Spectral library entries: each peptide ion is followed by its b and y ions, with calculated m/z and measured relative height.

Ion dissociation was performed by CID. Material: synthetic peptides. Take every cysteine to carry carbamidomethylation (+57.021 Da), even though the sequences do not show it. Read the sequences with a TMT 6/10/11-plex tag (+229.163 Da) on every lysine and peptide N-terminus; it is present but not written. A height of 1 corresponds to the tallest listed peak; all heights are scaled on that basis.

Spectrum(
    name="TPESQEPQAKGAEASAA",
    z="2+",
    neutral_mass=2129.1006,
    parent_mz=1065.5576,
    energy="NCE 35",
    masses=[1229.669, 906.481, 901.446, 941.999, 1021.034, 985.515, 777.930, 1799.897, 841.959, 933.520, 806.441, 900.452, 772.404, 1573.802, 557.313, 1126.558, 1197.595, 1358.711, 1004.557, 331.218, 998.499, 644.345, 851.926, 1554.853, 787.405, 1132.616, 576.262, 615.338, 1486.770, 1611.874, 467.264, 679.859, 1882.991, 1702.844],
    heights=[1.000, 0.990, 0.890, 0.830, 0.780, 0.700, 0.630, 0.370, 0.350, 0.280, 0.270, 0.270, 0.200, 0.180, 0.160, 0.160, 0.150, 0.140, 0.130, 0.120, 0.120, 0.080, 0.050, 0.050, 0.040, 0.040, 0.030, 0.030, 0.030, 0.030, 0.020, 0.020, 0.020, 0.010],
    ion=["y11", "b13++", "b6", "b14++", "b16++", "b15++", "b10++", "y16", "b12++", "y8", "b11++", "y16++", "b5", "y14", "b3", "b8", "b9", "y12", "y9", "b1", "b7", "b4", "y15++", "b10", "y14++", "y10", "y7", "y11++", "y13", "b11", "y8++", "y12++", "b14", "y15"]
)

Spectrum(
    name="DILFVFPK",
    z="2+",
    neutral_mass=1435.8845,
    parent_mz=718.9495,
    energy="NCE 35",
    masses=[473.328, 571.365, 376.276, 620.397, 964.570, 817.502, 345.197, 866.534, 458.281, 979.618, 1092.702, 490.313, 1061.623, 546.855, 360.236],
    heights=[1.000, 0.620, 0.520, 0.460, 0.460, 0.450, 0.390, 0.340, 0.300, 0.170, 0.120, 0.100, 0.050, 0.030, 0.010],
    ion=["y2", "b3", "y1", "y3", "b6", "b5", "b1", "y5", "b2", "y6", "y7", "y6++", "b7", "y7++", "y4++"]
)

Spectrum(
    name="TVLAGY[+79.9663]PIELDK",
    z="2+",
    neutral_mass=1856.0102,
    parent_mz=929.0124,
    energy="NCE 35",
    masses=[376.276, 943.566, 543.370, 1243.617, 614.407, 1314.654, 1481.749, 914.459, 430.286, 604.387, 1427.739, 331.218, 1253.638, 491.303, 671.429, 733.429, 1366.722, 1186.596, 1124.595, 1526.807, 846.513, 714.373, 1011.511, 763.907, 472.287, 622.312],
    heights=[1.000, 0.740, 0.660, 0.640, 0.620, 0.580, 0.570, 0.380, 0.360, 0.360, 0.300, 0.240, 0.230, 0.210, 0.210, 0.170, 0.130, 0.120, 0.110, 0.110, 0.060, 0.050, 0.040, 0.020, 0.010, 0.010],
    ion=["y1", "y6", "b3", "y8", "b4", "y9", "b11", "b6", "b2", "y3", "y10", "b1", "b9", "y2", "b5", "y4", "b10", "y7", "b8", "y11", "y5", "y10++", "b7", "y11++", "y6++", "y8++"]
)

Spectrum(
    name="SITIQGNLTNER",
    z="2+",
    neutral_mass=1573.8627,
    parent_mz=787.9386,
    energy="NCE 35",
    masses=[772.477, 1044.543, 644.418, 531.334, 1145.591, 931.459, 430.286, 803.401, 943.541, 317.202, 1258.675, 1056.625, 1400.758, 632.336, 1157.673, 402.204, 519.252, 829.498, 629.841, 746.379, 418.204, 522.775, 573.299, 1271.716, 304.162, 373.693],
    heights=[1.000, 0.806, 0.694, 0.667, 0.639, 0.556, 0.500, 0.444, 0.389, 0.333, 0.306, 0.278, 0.250, 0.194, 0.194, 0.167, 0.167, 0.167, 0.139, 0.139, 0.056, 0.056, 0.056, 0.056, 0.028, 0.028],
    ion=["b5", "y9", "b4", "b3", "y10", "y8", "b2", "y7", "b7", "b1", "y11", "b8", "b11", "y5", "b9", "y7++", "y4", "b6", "y11++", "y6", "y3", "y9++", "y10++", "b10", "y2", "y6++"]
)